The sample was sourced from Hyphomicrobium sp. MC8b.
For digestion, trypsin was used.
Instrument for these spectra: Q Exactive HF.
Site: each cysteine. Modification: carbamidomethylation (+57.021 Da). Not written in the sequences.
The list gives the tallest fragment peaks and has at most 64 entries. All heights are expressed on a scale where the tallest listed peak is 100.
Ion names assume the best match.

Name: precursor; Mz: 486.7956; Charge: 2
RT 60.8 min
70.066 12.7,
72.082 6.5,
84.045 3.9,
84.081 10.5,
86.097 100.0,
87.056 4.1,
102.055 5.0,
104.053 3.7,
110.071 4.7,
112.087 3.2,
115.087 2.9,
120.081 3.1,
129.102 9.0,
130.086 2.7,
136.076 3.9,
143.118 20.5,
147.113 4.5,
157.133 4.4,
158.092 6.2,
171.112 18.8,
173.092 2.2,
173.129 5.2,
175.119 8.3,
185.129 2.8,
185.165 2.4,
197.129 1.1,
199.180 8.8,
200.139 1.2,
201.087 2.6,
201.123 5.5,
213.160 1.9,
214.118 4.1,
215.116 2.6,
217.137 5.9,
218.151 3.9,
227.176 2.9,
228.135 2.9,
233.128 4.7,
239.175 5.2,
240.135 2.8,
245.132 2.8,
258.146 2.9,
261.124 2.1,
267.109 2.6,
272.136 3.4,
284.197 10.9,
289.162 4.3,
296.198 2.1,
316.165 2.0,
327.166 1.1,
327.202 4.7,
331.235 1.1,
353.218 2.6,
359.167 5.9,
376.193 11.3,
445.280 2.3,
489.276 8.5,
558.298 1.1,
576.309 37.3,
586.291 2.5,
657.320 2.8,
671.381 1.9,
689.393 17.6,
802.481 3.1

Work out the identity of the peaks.
  86.097 L/I immonium
  112.087 R-NH3 immonium
  143.118 a2
  158.092 y1-NH3
  171.112 b2
  173.129 internal LS-CO
  175.119 y1
  199.180 internal LL-CO
  201.123 internal LS
  215.116 y2-NH3
  227.176 internal LL
  240.135 internal ISG-H2O
  258.146 internal ISG
  272.136 y3-NH3
  284.197 b3
  289.162 y3
  359.167 y4-NH3
  376.193 y4
  489.276 y5
  558.298 y6-H2O
  576.309 y6
  671.381 y7-H2O
  689.393 y7
  802.481 y8

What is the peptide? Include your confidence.
GLLLSISGGR 99%

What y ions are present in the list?
y1, y3, y4, y5, y6, y7 and y8.

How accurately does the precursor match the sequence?
Using the theoretical m/z of 486.7955, one obtains an error of +0.3 ppm.

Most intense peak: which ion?
The ion L/I immonium gives the peak at m/z 86.097; it corresponds to the immonium ion of leucine or isoleucine.

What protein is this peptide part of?
Cell division protein FtsZ (ftsZ, A0A1I7MU21, Hyphomicrobium facile), residues 263 to 272 (other genes whose proteins hold it: 1).